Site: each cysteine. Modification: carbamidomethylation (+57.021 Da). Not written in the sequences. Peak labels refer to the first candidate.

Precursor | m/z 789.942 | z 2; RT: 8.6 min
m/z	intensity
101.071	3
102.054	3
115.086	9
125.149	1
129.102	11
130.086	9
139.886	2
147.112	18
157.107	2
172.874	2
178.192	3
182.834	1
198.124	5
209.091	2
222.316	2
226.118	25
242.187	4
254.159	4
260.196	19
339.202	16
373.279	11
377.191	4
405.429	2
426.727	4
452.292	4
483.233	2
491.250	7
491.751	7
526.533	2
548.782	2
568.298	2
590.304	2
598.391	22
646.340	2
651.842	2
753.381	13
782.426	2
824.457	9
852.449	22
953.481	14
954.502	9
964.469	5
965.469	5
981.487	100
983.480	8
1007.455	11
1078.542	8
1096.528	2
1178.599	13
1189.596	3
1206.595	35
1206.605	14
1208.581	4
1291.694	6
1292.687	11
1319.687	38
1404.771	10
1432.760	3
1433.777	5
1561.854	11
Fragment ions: 147.11 (y1+); 260.20 (y2+); 373.28 (y3+); 598.39 (y5+); 254.16 (b2+); 568.30 (b4+); 753.38 (b6+); 377.19 (b6++); 852.45 (b7+); 426.73 (b7++); 981.49 (b8+); 491.25 (b8++); 1078.54 (b9+); 1206.61 (b10+); 1319.69 (b11+); 1432.76 (b12+); 129.10 (y1-H2O+); 130.09 (y1-NH3+); 242.19 (y2-H2O+); 1404.77 (y12-H2O+); 964.47 (b8-NH3+); 651.84 (b11-NH3++); 824.46 (a7+); 1178.60 (a10+); 1291.69 (a11+); 198.12 (int(PQ-CO)); 226.12 (int(PQ)); 339.20 (int(PQL)); 101.07 (imm Q); 102.05 (imm E); 491.75 (b8++ isotope); 965.47 (b8-NH3+ isotope)
Proposed sequence: RPWQGQVEPQLLK [99%]
Calculated mass: 1577.8678 Da
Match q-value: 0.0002
Measured neutral mass: 1577.869 Da

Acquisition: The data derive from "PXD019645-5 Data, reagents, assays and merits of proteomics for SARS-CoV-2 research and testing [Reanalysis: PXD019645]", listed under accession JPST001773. Cell lysate digested and fractionated offline (about 48 fractions); fractions analysed by LC-MS/MS on an Orbitrap Fusion Lumos, processed with MaxQuant. Enzymatic digestion was performed using trypsin. Spectra from Orbitrap Fusion Lumos.